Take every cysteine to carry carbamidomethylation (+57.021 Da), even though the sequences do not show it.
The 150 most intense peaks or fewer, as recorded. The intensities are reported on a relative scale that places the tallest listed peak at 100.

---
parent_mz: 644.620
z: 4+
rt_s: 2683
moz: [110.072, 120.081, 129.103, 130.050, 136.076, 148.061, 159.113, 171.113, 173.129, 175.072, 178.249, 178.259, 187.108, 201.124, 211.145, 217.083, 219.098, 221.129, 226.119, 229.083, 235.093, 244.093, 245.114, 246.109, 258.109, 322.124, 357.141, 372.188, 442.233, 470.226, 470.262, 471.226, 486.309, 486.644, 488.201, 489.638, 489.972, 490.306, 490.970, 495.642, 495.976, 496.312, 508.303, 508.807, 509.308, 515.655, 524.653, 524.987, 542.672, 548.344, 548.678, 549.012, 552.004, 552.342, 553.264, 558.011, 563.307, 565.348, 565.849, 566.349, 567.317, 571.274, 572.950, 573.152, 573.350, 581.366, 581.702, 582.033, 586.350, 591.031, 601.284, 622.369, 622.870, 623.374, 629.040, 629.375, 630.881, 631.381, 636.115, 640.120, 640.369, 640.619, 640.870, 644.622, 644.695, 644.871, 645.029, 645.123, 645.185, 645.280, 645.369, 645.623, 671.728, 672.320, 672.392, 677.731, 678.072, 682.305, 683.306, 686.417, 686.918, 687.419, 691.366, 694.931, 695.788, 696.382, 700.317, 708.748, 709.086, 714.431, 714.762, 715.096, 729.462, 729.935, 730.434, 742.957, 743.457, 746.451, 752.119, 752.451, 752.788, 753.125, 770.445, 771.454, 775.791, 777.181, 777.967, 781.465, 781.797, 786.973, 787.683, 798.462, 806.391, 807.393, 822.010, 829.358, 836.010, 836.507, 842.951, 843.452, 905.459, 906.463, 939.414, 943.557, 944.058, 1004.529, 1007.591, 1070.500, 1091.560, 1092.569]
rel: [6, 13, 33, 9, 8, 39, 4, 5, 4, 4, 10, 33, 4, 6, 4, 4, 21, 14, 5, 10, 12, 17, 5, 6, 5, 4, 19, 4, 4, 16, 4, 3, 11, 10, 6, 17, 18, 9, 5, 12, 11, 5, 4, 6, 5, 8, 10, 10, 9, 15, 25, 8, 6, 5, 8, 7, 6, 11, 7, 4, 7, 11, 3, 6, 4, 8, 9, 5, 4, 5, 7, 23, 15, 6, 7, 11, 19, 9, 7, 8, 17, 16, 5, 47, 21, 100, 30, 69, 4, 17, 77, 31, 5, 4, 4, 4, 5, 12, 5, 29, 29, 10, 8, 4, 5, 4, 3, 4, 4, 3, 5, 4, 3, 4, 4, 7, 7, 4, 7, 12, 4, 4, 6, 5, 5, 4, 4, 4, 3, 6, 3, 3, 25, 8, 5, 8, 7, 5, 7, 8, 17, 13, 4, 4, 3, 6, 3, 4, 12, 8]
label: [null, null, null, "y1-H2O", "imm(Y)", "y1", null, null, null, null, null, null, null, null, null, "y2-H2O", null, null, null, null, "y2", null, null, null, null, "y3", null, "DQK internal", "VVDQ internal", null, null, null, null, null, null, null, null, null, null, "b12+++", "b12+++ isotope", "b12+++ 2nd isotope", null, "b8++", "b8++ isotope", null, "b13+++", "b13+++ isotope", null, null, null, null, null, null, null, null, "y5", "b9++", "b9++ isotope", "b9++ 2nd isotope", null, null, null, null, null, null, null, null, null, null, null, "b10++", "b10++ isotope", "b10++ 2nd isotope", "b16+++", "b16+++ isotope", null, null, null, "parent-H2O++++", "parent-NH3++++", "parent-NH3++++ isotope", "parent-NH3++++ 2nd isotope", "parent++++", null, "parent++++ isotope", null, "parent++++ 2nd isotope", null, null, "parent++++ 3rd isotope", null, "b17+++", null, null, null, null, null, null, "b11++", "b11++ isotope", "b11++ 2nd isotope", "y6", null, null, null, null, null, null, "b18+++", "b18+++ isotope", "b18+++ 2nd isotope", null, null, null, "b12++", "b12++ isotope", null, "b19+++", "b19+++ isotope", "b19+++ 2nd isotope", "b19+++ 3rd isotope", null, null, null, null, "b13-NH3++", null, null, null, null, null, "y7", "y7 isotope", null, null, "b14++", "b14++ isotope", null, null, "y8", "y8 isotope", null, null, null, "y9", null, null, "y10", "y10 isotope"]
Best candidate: RLVTYRNLINKLSVVDQKLSSE (99%)
Modified residues: none | Molecular formula: C113H195N33O35 | Share of listed intensity explained: 51% | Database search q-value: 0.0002 | Observed mass: 2574.451 Da

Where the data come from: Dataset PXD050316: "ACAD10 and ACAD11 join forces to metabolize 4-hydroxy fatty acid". This sample is of Homo sapiens origin. Experimental condition: material: cell lysate affinity pull-down; extract: anti-HA pull-down. Enzyme: Glu-C. Fragment spectra were generated by HCD and measured on Orbitrap Fusion Lumos.